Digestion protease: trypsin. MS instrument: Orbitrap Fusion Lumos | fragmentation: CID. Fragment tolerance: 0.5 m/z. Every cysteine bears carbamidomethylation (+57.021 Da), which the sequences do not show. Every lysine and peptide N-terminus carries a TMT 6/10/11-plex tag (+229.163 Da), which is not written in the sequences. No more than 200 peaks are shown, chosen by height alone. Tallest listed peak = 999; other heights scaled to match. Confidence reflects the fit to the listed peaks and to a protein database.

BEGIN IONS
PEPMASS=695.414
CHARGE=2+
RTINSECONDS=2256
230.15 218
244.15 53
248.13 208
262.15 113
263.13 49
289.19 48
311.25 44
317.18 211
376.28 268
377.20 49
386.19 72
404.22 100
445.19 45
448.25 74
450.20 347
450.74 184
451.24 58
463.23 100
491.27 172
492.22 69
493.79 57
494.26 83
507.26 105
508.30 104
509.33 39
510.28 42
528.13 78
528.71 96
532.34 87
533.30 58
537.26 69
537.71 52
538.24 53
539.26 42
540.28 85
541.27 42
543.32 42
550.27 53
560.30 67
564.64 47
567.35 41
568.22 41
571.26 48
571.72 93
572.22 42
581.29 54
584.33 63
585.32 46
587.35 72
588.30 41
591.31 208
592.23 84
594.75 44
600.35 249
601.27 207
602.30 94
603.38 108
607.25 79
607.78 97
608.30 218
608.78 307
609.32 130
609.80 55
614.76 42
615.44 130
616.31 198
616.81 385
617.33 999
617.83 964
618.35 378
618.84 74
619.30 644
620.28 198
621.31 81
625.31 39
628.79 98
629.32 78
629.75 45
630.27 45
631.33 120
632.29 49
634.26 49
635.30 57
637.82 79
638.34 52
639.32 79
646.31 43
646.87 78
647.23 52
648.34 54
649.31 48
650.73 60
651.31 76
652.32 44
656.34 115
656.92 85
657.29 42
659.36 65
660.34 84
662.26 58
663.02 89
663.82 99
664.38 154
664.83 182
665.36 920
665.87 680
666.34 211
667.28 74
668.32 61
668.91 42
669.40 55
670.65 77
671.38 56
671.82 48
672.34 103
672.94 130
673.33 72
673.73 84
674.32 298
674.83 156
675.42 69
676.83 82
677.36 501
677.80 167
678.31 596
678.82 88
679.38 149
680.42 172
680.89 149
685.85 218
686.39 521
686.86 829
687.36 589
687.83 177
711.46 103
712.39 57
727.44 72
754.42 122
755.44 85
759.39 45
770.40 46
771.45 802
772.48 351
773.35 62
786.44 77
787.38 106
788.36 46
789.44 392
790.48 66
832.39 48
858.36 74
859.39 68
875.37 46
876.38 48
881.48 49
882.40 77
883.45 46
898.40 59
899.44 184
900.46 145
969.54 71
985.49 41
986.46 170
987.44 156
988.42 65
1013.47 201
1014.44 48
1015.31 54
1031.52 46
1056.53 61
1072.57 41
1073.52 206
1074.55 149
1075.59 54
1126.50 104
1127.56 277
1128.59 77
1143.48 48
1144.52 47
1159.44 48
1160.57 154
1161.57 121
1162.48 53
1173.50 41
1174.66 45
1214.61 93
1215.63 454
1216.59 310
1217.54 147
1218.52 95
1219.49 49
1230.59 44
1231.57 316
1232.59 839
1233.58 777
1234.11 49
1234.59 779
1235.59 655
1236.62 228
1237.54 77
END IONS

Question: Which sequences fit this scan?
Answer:
  SSSQPAAKR - high, 99%

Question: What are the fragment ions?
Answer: y5 at 771.45 | b4 at 619.30 | parent-H2O^2 at 686.39 | b8 at 1215.63 | y5 13C at 772.48 | y6^2 at 450.20 | b8 13C at 1216.59 | y4 at 674.32 | a2 at 376.28 | b1 at 317.18 | y8 at 1073.52 | b4 13C at 620.28 | y6 at 899.44 | b3 at 491.27 | y7 at 986.46 | y8 13C at 1074.55 | y3 at 603.38 | b6 at 787.38 | b2 at 404.22 | a3 at 463.23 | y2 at 532.34 | b7 at 858.36 | b3 13C at 492.22 | a1 at 289.19 | b6 13C at 788.36

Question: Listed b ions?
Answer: b1, b2, b3, b4, b6, b7 and b8.

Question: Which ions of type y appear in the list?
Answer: y2, y3, y4, y5, y6, y7 and y8.

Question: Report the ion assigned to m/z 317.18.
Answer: Assignment for m/z 317.18: b1, i.e. the first residue (S), charge 1+.

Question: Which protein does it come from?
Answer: Metastasis-associated protein MTA2 (MTA2, O94776, Homo sapiens), residues 585 to 593; it is shared, with other genes numbering 1.